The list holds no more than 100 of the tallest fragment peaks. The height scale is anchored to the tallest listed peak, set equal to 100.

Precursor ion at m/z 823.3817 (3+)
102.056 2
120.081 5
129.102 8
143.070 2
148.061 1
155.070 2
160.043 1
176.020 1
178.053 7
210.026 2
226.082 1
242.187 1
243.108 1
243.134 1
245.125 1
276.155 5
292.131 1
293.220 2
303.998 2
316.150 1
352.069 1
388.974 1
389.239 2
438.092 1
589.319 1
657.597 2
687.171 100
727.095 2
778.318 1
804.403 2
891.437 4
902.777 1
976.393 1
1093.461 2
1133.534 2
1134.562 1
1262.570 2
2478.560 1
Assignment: SGFEDELSEVLENQSSQAELKE - 0.99
Formula: C103H162N26O44; Calculated monoisotopic mass: 2467.1238 Da; From protein: Chromogranin-A (CHGA, P10645); Position in protein: 98-119; Species: Homo sapiens; Measured neutral mass: 2467.123 Da
Fragment annotation: 102.056 = imm E; 120.081 = imm F; 148.061 = y1; 276.155 = y2; 292.131 = b3; 389.239 = y3; 589.319 = y5; 778.318 = b7; 804.403 = y7; 891.437 = y8; 976.393 = b9-H2O; 1093.461 = b10; 1133.534 = y10; 1262.570 = y11

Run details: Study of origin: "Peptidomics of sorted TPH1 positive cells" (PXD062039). The sample analysed here came from Homo sapiens. Protease digestion: not performed. Acquired on Q Exactive.